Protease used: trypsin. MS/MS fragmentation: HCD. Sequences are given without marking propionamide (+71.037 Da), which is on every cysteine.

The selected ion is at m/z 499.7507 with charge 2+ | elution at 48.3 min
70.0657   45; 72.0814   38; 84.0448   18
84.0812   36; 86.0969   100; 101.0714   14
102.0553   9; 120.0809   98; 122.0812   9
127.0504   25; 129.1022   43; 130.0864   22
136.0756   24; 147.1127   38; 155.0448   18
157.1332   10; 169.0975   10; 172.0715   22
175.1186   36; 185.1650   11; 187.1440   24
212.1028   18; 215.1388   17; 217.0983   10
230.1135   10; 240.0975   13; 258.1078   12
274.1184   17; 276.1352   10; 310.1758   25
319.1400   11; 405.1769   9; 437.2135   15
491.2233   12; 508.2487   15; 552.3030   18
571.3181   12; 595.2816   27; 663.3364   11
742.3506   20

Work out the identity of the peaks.
84.0448 imm E-H2O, 84.0812 imm K-NH3, 86.0969 imm L/I, 101.0714 imm Q, 102.0553 imm E, 120.0809 imm F, 129.1022 y1-H2O, 130.0864 y1-NH3, 136.0756 imm Y, 147.1127 y1, 155.0448 b2-NH3, 172.0715 b2, 230.1135 int QE-CO, 240.0975 int QE-H2O, 258.1078 int QE, 276.1352 int FQ, 310.1758 y2, 319.1400 b3, 405.1769 int FQE, 552.3030 y4, 663.3364 y5-NH3

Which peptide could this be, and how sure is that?
GNFQELYK
Assignment confidence: almost certain